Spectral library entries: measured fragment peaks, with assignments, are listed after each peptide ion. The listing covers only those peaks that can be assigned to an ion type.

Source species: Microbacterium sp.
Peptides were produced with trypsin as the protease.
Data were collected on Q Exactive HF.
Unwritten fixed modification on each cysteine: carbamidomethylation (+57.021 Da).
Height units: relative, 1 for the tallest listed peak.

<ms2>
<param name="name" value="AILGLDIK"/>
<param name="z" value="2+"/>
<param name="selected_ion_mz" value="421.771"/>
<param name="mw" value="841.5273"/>
<mz>84.081 86.097 129.103 130.087 143.118 147.113 157.134 171.113 185.129 201.124 229.119 242.186 260.198 286.140 375.224 399.225 545.330 658.413</mz>
<intensity>0.02 0.93 0.08 0.03 0.02 0.12 1.00 0.05 0.28 0.02 0.01 0.04 0.18 0.09 0.05 0.18 0.12 0.23</intensity>
<label>"K-17 immonium" "L/I immonium" "y1-18" "y1-17" "int LG-28" "y1" "a2" "int LG" "b2" "int LD-28" "int LD" "y2-18" "y2" "int GLD" "y3" "int LGLD" "y5" "y6"</label>
</ms2>
Estimated probability: 99%

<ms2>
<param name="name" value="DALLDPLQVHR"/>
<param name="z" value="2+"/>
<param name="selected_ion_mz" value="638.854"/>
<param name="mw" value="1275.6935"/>
<mz>88.040 101.072 110.072 157.133 159.076 175.119 185.129 187.071 199.179 201.123 227.175 229.117 272.160 300.155 312.178 342.203 411.247 413.239 539.305 749.441 864.470 977.555</mz>
<intensity>0.04 0.10 0.13 0.02 0.19 0.26 0.04 0.53 0.07 0.04 0.02 0.03 0.15 0.48 0.04 0.12 0.04 0.02 0.04 1.00 0.34 0.18</intensity>
<label>"a1" "Q immonium" "H immonium" "int AL-28" "a2" "y1" "int AL" "b2" "int LL-28" "int LD-28" "int LL" "int LD" "a3" "b3" "y2" "int LLD" "y3" "b4" "y4" "y6" "y7" "y8"</label>
</ms2>
Estimated probability: 99%

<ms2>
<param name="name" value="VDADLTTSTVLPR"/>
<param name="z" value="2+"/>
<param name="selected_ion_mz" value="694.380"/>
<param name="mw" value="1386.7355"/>
<mz>175.120 185.164 187.070 187.108 201.125 213.160 215.103 272.170 286.143 302.100 385.255 401.168 585.377 672.404 773.448 874.499 987.587 1102.610 1173.646 1288.677</mz>
<intensity>0.36 0.54 0.10 0.28 0.07 0.37 0.67 0.42 0.07 0.29 0.24 0.26 0.09 0.31 0.72 1.00 0.28 0.14 0.13 0.10</intensity>
<label>"y1" "int VL-28" "int DA" "a2" "int TV" "int VL" "b2" "y2" "b3" "int DAD" "y3" "b4" "y5" "y6" "y7" "y8" "y9" "y10" "y11" "y12"</label>
</ms2>
Estimated probability: 90%